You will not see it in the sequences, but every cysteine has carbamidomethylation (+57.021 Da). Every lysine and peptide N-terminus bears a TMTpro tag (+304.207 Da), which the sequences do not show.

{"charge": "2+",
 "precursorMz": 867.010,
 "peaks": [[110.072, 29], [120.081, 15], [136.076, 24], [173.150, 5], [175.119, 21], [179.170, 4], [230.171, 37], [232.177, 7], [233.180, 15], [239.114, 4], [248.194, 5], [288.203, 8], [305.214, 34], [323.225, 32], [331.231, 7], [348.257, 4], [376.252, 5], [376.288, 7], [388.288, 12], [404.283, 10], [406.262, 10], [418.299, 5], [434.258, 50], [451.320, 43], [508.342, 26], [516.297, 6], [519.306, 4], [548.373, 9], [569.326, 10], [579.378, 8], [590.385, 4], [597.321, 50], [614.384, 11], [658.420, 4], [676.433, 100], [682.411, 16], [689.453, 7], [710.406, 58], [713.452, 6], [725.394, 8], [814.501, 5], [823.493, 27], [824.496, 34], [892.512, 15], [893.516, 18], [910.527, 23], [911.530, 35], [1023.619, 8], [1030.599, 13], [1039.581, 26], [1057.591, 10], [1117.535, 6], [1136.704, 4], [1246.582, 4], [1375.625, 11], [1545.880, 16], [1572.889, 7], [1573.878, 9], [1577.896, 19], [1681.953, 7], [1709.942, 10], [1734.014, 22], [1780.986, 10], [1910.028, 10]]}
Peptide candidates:
- EYLLSFPAGK, probability 99%
Chemical formula: C70[13C]14H131N13[15N]4O21; Calculated monoisotopic mass: 1732.0057 Da; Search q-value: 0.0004; From protein: Vam6/Vps39-like protein (VPS39, Q96JC1); Protein positions: 636-645; Neutral mass: 1732.005 Da
Peak labels: 451.320 is y1 | 508.342 is y2 | 579.378 is y3 | 676.433 is y4 | 1023.619 is y7 | 1136.704 is y8 | 434.258 is b1 | 597.321 is b2 | 710.406 is b3 | 823.493 is b4 | 910.527 is b5 | 1057.591 is b6 | 658.420 is y4-H2O | 892.512 is b5-H2O | 1039.581 is b6-H2O | 406.262 is a1 | 569.326 is a2 | 682.411 is a3 | 120.081 is imm. F | 136.076 is imm. Y | 305.214 is whole tag

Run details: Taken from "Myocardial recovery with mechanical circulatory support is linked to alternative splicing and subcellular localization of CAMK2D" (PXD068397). Material from Homo sapiens was analysed. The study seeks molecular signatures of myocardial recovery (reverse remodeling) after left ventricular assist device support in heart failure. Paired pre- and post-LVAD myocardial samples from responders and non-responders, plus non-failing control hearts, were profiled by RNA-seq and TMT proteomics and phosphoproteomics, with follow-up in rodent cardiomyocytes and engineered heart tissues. Digestion: trypsin. Acquisition was done on Q Exactive HF-X. Fragments with a clear isotope pattern were recalculated as singly charged ions.